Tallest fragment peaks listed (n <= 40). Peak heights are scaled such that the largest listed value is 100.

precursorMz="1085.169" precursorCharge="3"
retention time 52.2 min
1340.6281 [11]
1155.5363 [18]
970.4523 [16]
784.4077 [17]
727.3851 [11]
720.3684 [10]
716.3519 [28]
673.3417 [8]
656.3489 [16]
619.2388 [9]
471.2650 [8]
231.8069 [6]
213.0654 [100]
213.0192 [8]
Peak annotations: 471.27 (y5+), 619.24 (b6+), 656.35 (y8+), 727.39 (y9+), 784.41 (y10+), 970.45 (y12+), 1155.54 (y14+), 1340.63 (y16+)
Candidate: EAM(+15.99)AEAVAGQAQGQGQGQGQGQGQGEGAGGAAAGPR - 0.60

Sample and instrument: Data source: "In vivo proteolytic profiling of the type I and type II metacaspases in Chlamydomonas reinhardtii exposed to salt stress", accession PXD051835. Sample organism: Chlamydomonas reinhardtii. Cleaved with trypsin. MS/MS acquired on Q Exactive HF.